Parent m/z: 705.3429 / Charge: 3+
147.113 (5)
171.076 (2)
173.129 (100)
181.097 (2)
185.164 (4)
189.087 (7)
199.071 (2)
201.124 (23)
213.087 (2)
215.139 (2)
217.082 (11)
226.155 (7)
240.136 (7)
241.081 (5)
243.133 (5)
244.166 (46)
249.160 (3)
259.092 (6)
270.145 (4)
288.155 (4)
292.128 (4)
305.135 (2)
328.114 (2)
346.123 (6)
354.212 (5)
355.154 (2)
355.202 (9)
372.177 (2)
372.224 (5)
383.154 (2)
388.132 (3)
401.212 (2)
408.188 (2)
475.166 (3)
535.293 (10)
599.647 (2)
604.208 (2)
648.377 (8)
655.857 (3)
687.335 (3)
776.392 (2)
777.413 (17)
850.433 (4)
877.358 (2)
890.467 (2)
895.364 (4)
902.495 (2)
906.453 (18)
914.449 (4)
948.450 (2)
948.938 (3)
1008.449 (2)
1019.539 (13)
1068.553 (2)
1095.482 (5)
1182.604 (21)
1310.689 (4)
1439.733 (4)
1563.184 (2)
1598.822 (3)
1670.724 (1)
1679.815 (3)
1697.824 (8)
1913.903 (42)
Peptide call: SLSEEEEKYLEELYQPK, high, 99%
Formula: C94H144N20O35
Explained intensity: 87%
Bond coverage: 14 of 16
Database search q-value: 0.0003
Neutral mass: 2113.007 Da
Peaks accounted for:
147.113  y1+
173.129  a2+
189.087  int(SE-CO)
199.071  int(SE-H2O)
201.124  b2+
215.139  int(LE-CO)
217.082  int(SE)
226.155  y2-H2O+
241.081  int(EE-H2O)
243.133  int(LE)
244.166  y2+
259.092  int(EE)
270.145  b3-H2O+
288.155  b3+
292.128  int(YQ)
328.114  int(SEE-H2O)
346.123  int(SEE)
354.212  y3-H2O+
355.202  y3-NH3+
372.177  int(LEE)
372.224  y3+
388.132  int(EEE)
475.166  int(SEEE)
535.293  y4+
648.377  y5+
655.857  y10++
776.392  y12-NH3++
777.413  y6+
906.453  y7+
948.450  y15-H2O++
948.938  y15-NH3++
1019.539  y8+
1095.482  b9+
1182.604  y9+
1310.689  y10+
1439.733  y11+
1679.815  y13-H2O+
1697.824  y13+
1913.903  y15+

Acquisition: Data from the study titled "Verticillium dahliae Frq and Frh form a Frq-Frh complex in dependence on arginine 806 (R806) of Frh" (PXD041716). The sample material stems from Verticillium dahliae JR2. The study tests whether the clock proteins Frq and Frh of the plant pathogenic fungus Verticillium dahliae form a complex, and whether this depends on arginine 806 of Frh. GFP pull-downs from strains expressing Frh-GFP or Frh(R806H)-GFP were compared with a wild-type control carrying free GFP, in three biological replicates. Sample conditions: strain: JR2; material: mycelium; medium: simulated xylem medium; time: 2 days; extract: GFP pull-down eluate. Proteolysis: trypsin. Tandem mass spectra were obtained on Q Exactive HF. Where isotope peaks gave a fragment's charge, it was converted to its singly charged m/z.